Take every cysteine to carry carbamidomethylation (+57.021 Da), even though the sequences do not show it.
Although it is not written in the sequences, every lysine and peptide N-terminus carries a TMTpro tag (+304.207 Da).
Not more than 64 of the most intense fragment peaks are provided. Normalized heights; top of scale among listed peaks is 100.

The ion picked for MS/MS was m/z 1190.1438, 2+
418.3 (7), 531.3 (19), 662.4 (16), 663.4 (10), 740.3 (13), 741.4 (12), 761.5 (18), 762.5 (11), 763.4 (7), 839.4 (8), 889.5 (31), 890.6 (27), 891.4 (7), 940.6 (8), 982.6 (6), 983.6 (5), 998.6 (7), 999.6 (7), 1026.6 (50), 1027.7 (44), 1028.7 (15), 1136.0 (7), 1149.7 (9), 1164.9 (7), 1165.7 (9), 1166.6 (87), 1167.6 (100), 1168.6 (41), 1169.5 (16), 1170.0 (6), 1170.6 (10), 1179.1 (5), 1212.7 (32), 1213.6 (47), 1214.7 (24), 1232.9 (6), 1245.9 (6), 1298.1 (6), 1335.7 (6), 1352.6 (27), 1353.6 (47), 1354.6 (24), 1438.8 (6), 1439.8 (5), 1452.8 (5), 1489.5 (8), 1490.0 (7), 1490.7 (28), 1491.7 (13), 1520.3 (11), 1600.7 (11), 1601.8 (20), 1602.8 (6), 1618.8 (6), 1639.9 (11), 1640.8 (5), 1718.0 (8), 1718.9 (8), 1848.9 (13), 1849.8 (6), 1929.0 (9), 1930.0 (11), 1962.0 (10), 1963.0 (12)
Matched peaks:
  740.3 y3
  839.4 y4
  940.6 y5
  1166.6 y7
  1352.6 y8
  1618.8 y10
  1718.0 y11
  1848.9 y12
  1962.0 y13
  418.3 b1
  531.3 b2
  662.4 b3
  761.5 b4
  890.6 b5
  1213.6 b7
  1639.9 b11
  1929.0 b13
  1335.7 y8-NH3
  1600.7 y10-H2O
  1601.8 y10-NH3
  762.5 b4 13C
  891.4 b5 13C
  1214.7 b7 13C
  1602.8 y10-NH3 13C
  1640.8 b11 13C
  1718.9 y11 13C
  1849.8 y12 13C
  1930.0 b13 13C
  1963.0 y13 13C
ID: LIMVQ[Deamidated]HWPETVCEK (tentative)
Observed mass: 2378.273 Da

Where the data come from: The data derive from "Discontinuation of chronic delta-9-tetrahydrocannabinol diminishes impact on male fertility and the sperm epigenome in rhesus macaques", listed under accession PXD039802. Source organism: Macaca mulatta. The sample: run type: fraction series; material: seminal fluid; mixed conditions: pre-THC, moderate THC, heavy THC and post-discontinuation samples plus pooled reference. The protease here was trypsin. Spectra were acquired on Orbitrap Fusion. Fragment tolerance: 0.5 m/z.